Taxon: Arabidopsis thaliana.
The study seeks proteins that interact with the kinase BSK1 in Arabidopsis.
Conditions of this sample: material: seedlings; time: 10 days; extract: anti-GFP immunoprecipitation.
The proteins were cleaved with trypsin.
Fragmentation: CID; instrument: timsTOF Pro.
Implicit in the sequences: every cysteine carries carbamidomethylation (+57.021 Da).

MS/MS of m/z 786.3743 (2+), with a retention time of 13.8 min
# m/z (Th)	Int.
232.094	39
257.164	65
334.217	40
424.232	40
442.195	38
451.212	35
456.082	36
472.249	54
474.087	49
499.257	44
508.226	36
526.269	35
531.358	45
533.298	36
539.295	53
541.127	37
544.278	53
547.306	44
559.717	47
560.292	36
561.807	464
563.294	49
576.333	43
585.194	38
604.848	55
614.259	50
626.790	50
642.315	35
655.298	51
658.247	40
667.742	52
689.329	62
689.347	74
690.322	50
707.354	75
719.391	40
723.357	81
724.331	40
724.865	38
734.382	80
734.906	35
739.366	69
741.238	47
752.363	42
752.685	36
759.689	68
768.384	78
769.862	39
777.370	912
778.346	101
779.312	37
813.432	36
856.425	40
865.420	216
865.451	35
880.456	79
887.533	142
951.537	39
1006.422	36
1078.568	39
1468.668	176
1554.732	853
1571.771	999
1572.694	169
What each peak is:
777.370,precursor-H2O²⁺
865.420,y8
257.164,b2
689.329,b6-H2O
544.278,b5
690.322,b6-NH3
442.195,int(PGTGE)
526.269,b5-H2O
Peptide matches: {"QKGTEYPGTGEYNK": 0.60}